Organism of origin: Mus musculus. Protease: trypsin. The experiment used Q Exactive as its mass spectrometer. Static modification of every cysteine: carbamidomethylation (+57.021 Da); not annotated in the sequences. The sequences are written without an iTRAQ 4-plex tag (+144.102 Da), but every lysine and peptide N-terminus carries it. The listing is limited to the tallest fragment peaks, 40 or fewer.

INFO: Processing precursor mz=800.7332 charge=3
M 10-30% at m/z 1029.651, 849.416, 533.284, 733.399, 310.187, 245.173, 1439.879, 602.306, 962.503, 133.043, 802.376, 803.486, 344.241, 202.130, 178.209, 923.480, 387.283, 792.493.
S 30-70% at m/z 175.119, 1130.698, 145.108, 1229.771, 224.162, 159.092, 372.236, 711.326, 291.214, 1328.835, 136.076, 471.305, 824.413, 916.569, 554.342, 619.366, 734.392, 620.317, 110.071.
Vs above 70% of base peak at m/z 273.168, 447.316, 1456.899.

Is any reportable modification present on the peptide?
No modification to report.

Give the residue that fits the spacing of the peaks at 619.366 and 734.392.
Subtraction gives 115.026, which matches the residue mass of aspartate (D) (115.027).

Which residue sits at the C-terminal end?
Residue: arginine (R).

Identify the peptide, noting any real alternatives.
* GFTTCIVTNNWLDDGDKR (0.99)

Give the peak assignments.
- y1, 175.119
- y2, 447.316
- y2 2+, 224.162
- y4, 619.366
- y4 2+, 310.187
- y5, 734.392
- y6, 849.416
- y7, 962.503
- b1, 202.130
- b5, 711.326
- b6, 824.413
- b7, 923.480
- b4-H2O, 533.284
- immonium C(cam), 133.043
- immonium W, 159.092
- intact tag, 145.108

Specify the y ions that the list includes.
y1, y2, y4, y5, y6 and y7.

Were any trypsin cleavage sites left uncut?
The chain stayed uncut after K17, which makes 1.

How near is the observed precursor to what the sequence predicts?
With a calculated m/z of 800.7334, the error comes to -0.2 ppm.

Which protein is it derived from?
Bifunctional epoxide hydrolase 2 (Ephx2, P34914), residues 116 to 133.